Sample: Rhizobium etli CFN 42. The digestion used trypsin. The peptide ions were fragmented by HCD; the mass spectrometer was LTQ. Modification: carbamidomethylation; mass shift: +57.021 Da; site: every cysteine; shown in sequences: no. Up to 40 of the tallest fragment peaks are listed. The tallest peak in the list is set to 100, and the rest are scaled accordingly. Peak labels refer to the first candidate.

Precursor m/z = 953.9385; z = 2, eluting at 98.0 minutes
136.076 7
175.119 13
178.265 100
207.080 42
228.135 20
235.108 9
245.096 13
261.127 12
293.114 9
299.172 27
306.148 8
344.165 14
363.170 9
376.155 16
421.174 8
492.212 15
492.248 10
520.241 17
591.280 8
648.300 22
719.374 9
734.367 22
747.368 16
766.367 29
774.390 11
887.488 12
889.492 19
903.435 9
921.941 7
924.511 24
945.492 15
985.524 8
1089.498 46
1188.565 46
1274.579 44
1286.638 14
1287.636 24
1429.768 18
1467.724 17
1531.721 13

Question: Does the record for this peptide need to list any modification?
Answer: Yes, the peptide carries oxidation on M1 and oxidation on M5.

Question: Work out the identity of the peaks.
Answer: y1 +R (175.12); y6 (774.39); y7 +E (903.44); y9 +GE (1089.50); y10 +V (1188.57); y11 +V (1287.64); y13 +PM[Oxidation] (1531.72); y13^2 (766.37); b2 +M[Oxidation]L (261.13); b3 +D (376.16); y13-64 (1467.72); y13-64^2 (734.37); precursor-64^2 (921.94); internal PM[Oxidation]V (344.17); imm. Y (136.08)

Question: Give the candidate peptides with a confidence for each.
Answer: M[Oxidation]LDPM[Oxidation]VVGEEHYEVAR
Assignment confidence: 99%

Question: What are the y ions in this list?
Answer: y1, y6, y7, y9, y10, y11 and y13.